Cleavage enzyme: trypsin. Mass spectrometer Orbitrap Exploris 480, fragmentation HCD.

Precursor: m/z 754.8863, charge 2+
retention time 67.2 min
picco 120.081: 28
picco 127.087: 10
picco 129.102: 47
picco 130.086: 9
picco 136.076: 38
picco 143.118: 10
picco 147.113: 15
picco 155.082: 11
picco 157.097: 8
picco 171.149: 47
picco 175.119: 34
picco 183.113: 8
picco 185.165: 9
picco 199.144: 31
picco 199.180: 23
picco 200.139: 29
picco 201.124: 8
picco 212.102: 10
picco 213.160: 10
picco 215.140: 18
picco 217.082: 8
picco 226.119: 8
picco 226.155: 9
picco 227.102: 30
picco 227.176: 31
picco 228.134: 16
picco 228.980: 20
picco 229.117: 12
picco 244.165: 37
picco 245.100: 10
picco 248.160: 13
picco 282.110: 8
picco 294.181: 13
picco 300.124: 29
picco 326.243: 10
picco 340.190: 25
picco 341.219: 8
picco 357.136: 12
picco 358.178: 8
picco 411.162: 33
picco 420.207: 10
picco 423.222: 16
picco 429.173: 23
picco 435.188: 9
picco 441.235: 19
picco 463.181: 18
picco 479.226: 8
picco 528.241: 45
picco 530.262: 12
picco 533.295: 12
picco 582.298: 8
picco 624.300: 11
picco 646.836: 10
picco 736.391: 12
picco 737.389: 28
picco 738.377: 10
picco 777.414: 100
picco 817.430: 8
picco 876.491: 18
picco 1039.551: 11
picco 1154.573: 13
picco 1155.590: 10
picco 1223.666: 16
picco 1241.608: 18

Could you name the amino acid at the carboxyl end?
K, lysine.

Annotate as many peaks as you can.
147.113 [y_1], 248.160 [y_2], 420.207 [y_4], 533.295 [y_5], 777.414 [y_7], 876.491 [y_8], 1039.551 [y_9], 1154.573 [y_10], 1241.608 [y_11], 129.102 [y_1-H2O], 130.086 [y_1-NH3], 143.118 [a_2], 463.181 [int. PSDY], 530.262 [int. PFLGN[+0.9840]], 120.081 [imm(F)], 136.076 [imm(Y)]

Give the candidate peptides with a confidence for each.
IGPSDYVPFLGN[+0.9840]TK
How sure: 98%

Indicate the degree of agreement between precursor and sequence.
Expected m/z 754.8852; deviation +1.4 ppm.

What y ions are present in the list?
y1, y2, y4, y5, y7, y8, y9, y10 and y11.